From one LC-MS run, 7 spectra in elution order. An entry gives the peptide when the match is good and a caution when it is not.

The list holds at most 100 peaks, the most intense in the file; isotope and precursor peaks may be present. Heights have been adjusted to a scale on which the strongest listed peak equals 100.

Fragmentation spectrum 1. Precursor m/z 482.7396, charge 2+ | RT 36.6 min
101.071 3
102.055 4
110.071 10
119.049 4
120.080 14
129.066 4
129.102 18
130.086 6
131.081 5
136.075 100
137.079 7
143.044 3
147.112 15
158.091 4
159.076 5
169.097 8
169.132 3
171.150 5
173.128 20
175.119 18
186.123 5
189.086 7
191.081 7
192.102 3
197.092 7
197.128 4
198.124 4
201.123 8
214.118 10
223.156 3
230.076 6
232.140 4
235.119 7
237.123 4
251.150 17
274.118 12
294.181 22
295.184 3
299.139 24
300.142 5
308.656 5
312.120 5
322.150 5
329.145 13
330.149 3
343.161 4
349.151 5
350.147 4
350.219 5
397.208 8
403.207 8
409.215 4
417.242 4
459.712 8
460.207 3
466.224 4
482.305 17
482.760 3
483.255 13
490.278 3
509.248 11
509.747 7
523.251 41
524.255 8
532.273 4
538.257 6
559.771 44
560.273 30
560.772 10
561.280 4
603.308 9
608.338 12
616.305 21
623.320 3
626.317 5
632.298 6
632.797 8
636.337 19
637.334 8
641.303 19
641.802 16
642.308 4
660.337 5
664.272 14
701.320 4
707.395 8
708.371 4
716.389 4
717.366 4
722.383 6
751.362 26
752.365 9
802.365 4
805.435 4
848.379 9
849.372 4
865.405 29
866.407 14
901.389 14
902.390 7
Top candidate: VNDLGGDFK
Match probability: 99%
Close rivals: nothing close
Modified residues: none
Mass error: -1.6 ppm
Share of listed intensity explained: 31%
Species: Homo sapiens
Fragment annotation: {"523.251": "y5", "865.405": "y8", "751.362": "y7", "294.181": "y2", "636.337": "y6", "129.102": "y1-H2O", "147.112": "y1", "866.407": "y8 isotope", "120.080": "Imm-F", "329.145": "b3", "214.118": "b2", "752.365": "y7 isotope", "848.379": "y8-NH3", "524.255": "y5 isotope", "637.334": "y6 isotope", "197.092": "b2-NH3", "130.086": "y1-NH3", "538.257": "b6-H2O", "230.076": "int GGD", "186.123": "a2", "312.120": "b3-NH3", "409.215": "y3", "343.161": "int NDL", "466.224": "y4", "295.184": "y2 isotope", "330.149": "b3 isotope"}

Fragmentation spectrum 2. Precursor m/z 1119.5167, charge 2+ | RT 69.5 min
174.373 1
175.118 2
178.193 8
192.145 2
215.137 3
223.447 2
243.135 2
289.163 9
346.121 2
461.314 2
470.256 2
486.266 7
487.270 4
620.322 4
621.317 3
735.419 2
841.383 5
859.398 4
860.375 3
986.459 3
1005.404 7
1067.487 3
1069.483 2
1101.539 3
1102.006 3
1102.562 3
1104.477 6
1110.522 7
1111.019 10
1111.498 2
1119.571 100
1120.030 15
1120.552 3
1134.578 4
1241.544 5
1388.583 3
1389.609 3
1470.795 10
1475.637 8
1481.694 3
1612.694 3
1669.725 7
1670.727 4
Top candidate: EIINVGHSFHVNFED[Dehydrated]NDNR
Match probability: 40%
Close rivals: EIINVGHSFHVNFEDND[Dehydrated]NR, 40%; EIINVGHSFHVNFE[Dehydrated]DNDNR, 10%
Species: Homo sapiens
Fragment annotation (top candidate): {"1111.019": "precursor-H2O^2 isotope", "289.163": "y2", "1475.637": "y12", "1110.522": "precursor-H2O^2", "1005.404": "y8", "1669.725": "y14", "1104.477": "y9", "1241.544": "y10", "1670.727": "y14 isotope", "1134.578": "b10", "1388.583": "y11", "215.137": "a2", "1612.694": "y13", "470.256": "b4", "175.118": "y1", "243.135": "b2"}

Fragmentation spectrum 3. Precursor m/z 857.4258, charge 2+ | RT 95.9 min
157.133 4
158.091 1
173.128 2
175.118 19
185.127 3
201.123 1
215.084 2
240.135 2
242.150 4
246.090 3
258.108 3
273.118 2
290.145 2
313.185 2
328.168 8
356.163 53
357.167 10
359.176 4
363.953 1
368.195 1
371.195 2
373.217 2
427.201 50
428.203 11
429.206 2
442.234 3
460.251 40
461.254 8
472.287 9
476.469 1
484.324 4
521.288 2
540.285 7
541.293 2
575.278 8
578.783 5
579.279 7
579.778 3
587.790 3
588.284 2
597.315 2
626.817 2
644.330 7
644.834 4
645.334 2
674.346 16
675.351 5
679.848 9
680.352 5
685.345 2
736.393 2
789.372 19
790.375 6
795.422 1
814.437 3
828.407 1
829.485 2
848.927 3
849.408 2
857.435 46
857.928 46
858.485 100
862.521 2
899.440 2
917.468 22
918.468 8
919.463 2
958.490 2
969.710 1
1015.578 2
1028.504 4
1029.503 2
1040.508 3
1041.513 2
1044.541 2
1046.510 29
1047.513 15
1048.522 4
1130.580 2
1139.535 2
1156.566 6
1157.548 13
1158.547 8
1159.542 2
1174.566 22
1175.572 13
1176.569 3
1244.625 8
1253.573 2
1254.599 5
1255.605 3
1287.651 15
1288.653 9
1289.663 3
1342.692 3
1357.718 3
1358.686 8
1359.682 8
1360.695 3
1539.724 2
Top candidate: C[Pyro-carbamidomethyl]VIALQEKDVDGLDR
Match probability: 75%
Close rivals: other, 25%
Fragment annotation: {"356.163": "b3", "427.201": "b4", "460.251": "y4", "1046.510": "y9", "917.468": "y8", "1174.566": "y10", "175.118": "y1", "789.372": "y7", "674.346": "y6", "1047.513": "y9 isotope", "1287.651": "y11", "1157.548": "y10-NH3", "1175.572": "y10 isotope", "428.203": "b4 isotope", "357.167": "b3 isotope", "679.848": "y12^2", "1288.653": "y11 isotope", "918.468": "y8 isotope", "461.254": "y4 isotope", "1358.686": "y12", "1359.682": "y12 isotope", "1158.547": "y10-NH3 isotope", "328.168": "a3", "575.278": "y5", "540.285": "b5", "579.279": "y10-NH3^2", "644.330": "y11^2", "1156.566": "y10-H2O", "790.375": "y7 isotope", "578.783": "y10-H2O^2", "1254.599": "b11", "675.351": "y6 isotope", "680.352": "y12^2 isotope", "644.834": "y11^2 isotope", "242.150": "int LQ", "1048.522": "y9 2nd isotope", "157.133": "int IA-CO", "1028.504": "y9-H2O", "587.790": "y10^2", "1255.605": "b11 isotope", "185.127": "int IA", "1040.508": "b9", "1176.569": "y10 2nd isotope", "1289.663": "y11 2nd isotope", "579.778": "y10-NH3^2 isotope", "1360.695": "y12 2nd isotope", "258.108": "int QE", "1041.513": "b9 isotope", "215.084": "a2", "313.185": "int ALQ", "1029.503": "y9-H2O isotope", "429.206": "b4 2nd isotope", "290.145": "y2", "736.393": "y13^2", "1159.542": "y10-NH3 2nd isotope", "371.195": "int LQE", "919.463": "y8 2nd isotope", "1539.724": "b14", "645.334": "y11^2 2nd isotope", "541.293": "b5 isotope", "273.118": "y2-NH3", "158.091": "y1-NH3"}

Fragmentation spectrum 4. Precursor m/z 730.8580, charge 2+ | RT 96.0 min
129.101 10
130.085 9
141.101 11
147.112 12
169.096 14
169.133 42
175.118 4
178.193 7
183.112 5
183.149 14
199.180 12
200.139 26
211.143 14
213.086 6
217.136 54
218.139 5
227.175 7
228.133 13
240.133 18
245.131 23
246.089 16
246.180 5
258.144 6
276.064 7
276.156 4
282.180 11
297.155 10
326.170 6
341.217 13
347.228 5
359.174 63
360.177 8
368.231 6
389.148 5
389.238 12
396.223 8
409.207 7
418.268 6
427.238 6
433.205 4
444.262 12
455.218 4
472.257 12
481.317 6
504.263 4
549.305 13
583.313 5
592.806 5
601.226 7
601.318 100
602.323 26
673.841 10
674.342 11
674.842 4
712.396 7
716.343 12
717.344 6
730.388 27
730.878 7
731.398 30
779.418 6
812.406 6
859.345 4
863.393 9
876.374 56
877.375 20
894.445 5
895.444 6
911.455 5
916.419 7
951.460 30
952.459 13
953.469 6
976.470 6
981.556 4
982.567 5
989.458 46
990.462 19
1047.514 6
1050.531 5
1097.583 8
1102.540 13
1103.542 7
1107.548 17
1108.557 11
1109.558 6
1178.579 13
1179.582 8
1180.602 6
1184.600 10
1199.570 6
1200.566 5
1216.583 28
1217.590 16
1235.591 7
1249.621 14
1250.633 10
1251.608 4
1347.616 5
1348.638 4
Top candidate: IMNLIC[Carbamidomethyl]DPDLT[Formyl]K
Match probability: 90%
Close rivals: nothing close
Modified residues: carbamidomethylation on C6 and formylation on T11
Mass error: -2.5 ppm
Share of listed intensity explained: 55%
Species: Homo sapiens
Fragment annotation: {"601.318": "y5", "359.174": "b3", "876.374": "y7", "217.136": "a2", "989.458": "y8", "1216.583": "y10", "200.139": "int NL-CO", "602.323": "y5 isotope", "245.131": "b2", "877.375": "y7 isotope", "990.462": "y8 isotope", "246.089": "int MN", "1217.590": "y10 isotope", "1102.540": "y9", "228.133": "int NL", "341.217": "int NLI", "716.343": "y6", "199.180": "int LI-CO", "472.257": "b4", "444.262": "a4", "147.112": "y1", "389.238": "y3", "129.101": "y1-H2O", "130.085": "y1-NH3", "360.177": "b3 isotope", "276.064": "int C[Carbamidomethyl]D", "227.175": "int LI", "1103.542": "y9 isotope", "326.170": "int PDL", "213.086": "int DP", "258.144": "y2-H2O", "717.344": "y6 isotope", "1347.616": "y11", "389.148": "int IC[Carbamidomethyl]D", "218.139": "a2 isotope", "504.263": "y4", "276.156": "y2", "859.345": "y7-NH3"}

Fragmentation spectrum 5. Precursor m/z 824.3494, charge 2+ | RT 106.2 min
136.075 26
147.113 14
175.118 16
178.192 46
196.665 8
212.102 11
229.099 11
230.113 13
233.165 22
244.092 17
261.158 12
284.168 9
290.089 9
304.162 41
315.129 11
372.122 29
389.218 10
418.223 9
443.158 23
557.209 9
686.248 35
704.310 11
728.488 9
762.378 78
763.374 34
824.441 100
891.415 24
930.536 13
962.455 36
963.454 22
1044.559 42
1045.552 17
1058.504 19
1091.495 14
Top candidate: C[Pyro-carbamidomethyl]LDANEAEPVFDER
Match probability: 70%
Close rivals: other, 30%
Fragment annotation: {"762.378": "y6", "304.162": "y2", "962.455": "y8", "686.248": "b6", "372.122": "b3", "891.415": "y7", "443.158": "b4", "963.454": "y8 isotope", "244.092": "int NE", "175.118": "y1", "1091.495": "y9", "229.099": "a2", "315.129": "int ANE", "557.209": "b5"}

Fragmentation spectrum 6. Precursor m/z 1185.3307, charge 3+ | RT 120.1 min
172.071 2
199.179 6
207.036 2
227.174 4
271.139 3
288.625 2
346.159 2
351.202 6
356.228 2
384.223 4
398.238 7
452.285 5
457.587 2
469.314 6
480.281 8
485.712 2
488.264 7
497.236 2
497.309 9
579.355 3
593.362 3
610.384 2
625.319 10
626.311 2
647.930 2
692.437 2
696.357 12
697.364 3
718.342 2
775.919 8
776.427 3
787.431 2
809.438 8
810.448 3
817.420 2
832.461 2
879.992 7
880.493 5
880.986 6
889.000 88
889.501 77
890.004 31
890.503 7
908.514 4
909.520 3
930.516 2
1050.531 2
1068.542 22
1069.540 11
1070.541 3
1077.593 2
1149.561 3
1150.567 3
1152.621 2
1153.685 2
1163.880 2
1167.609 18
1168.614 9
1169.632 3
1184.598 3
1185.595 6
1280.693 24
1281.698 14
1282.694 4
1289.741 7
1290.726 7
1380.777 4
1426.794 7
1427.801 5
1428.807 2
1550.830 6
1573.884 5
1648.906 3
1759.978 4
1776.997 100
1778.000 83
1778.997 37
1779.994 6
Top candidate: LQFSFLGQHPQQLQPRTTIGVQSRLLPPPLR at M+1
Match probability: 30%
Close rivals: other, 70%
Fragment annotation: {"1776.997": "precursor^2", "1573.884": "y28-H2O^2", "1380.777": "y24^2", "579.355": "y5", "692.437": "y6"}

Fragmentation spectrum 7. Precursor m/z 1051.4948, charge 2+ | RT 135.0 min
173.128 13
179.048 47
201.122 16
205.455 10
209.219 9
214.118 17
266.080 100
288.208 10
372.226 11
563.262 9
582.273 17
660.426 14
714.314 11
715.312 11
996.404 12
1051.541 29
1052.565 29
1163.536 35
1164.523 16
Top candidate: VNYGQSTDINAFVGAVSLSC[Carbamidomethyl]
Match probability: 60%
Close rivals: other, 40%
Fragment annotation: {"266.080": "y2", "179.048": "y1", "1163.536": "b11", "214.118": "b2", "201.122": "int SL", "173.128": "int SL-CO"}

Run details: Sample source (organism): Homo sapiens. Sample details: material: retinal pigment epithelium, organelle-enriched fraction; clinical group: no AMD (Minnesota Grading System stage 1). Protein cleavage by trypsin. These spectra were measured on Orbitrap Fusion Lumos.